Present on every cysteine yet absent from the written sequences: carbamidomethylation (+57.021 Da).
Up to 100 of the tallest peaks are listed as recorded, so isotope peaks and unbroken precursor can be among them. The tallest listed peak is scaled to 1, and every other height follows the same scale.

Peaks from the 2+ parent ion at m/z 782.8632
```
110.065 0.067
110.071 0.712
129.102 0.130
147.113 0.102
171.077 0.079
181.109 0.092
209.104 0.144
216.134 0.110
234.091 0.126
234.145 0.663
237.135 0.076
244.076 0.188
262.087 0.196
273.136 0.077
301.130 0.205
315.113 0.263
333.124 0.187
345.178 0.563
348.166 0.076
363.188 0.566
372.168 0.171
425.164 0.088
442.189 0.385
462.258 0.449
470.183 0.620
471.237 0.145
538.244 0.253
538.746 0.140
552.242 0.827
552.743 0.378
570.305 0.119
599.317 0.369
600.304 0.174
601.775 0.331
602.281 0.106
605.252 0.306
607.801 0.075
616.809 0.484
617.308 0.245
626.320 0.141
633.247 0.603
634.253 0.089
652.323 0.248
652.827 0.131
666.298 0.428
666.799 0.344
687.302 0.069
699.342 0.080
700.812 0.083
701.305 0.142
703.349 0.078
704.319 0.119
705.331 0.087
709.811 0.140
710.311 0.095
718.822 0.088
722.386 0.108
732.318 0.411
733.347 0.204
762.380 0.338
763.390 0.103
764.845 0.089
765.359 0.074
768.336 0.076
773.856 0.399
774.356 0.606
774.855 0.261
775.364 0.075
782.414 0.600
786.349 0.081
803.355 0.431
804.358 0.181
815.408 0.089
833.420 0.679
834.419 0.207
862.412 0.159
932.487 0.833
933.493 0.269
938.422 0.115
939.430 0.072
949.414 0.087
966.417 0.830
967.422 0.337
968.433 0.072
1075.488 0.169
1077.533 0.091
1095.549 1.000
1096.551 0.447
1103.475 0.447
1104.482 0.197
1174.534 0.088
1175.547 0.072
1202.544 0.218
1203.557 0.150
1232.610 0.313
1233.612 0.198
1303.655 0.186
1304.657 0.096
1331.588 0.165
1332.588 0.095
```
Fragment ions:
immonium H: 110.071
y1-H2O: 129.102
y1: 147.113
int(AH-CO): 181.109
int(AH): 209.104
y2-H2O: 216.134
a2: 234.091
y2: 234.145
int(HV): 237.135
b2-H2O: 244.076
b2: 262.087
int(HY-CO): 273.136
int(HY): 301.130
b3-H2O: 315.113
b3: 333.124
y3-H2O: 345.178
y3: 363.188
int(AHY): 372.168
a4: 442.189
y4: 462.258
b4: 470.183
int(AHYV): 471.237
b9 2+: 552.242
b9 2+ isotope: 552.743
y5: 599.317
b10 2+: 601.775
b10 2+ isotope: 602.281
a5: 605.252
y10-H2O 2+: 607.801
y10 2+: 616.809
y10 2+ isotope: 617.308
b5: 633.247
b5 isotope: 634.253
y11 2+: 652.323
y11 2+ isotope: 652.827
b11 2+: 666.298
b11 2+ isotope: 666.799
b12-H2O 2+: 700.812
a6: 704.319
b12 2+: 709.811
b12 2+ isotope: 710.311
b6: 732.318
y6: 762.380
y6 isotope: 763.390
prec-H2O 2+: 773.856
prec-NH3 2+: 774.356
prec-NH3 2+ isotope: 774.855
a7: 775.364
b7: 803.355
b7 isotope: 804.358
y7-H2O: 815.408
y7: 833.420
y7 isotope: 834.419
y8: 932.487
y8 isotope: 933.493
a8: 938.422
a8 isotope: 939.430
b8: 966.417
b8 isotope: 967.422
b8 2nd isotope: 968.433
a9: 1075.488
y9-H2O: 1077.533
y9: 1095.549
y9 isotope: 1096.551
b9: 1103.475
b9 isotope: 1104.482
b10: 1202.544
b10 isotope: 1203.557
y10: 1232.610
y10 isotope: 1233.612
y11: 1303.655
y11 isotope: 1304.657
b11: 1331.588
b11 isotope: 1332.588
Best candidate: CTAHYVAYHVESK (99%)
Modifications: only the fixed ones; Mass error: -1.4 ppm; Explained intensity: 87%; Backbone bonds with an ion: 11 of 12; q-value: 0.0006; Source protein: Cleavage and polyadenylation specificity factor subunit 1 (CPSF1, Q10570); Species: Homo sapiens; Precursor neutral mass: 1563.712 Da; Order not fixed by the main ion series: C1-T2

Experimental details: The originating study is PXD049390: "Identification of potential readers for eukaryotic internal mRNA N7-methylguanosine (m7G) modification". Organism(s): Homo sapiens. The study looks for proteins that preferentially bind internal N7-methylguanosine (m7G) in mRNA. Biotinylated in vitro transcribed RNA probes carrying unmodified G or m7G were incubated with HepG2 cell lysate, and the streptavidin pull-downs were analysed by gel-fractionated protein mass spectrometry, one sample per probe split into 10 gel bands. Sample details: strain: HepG2; material: cell lysate; extract: biotinylated RNA probe streptavidin pull-down; fraction: gel band 02. Peptides were generated by digestion with trypsin. Instrument = Orbitrap Fusion Lumos.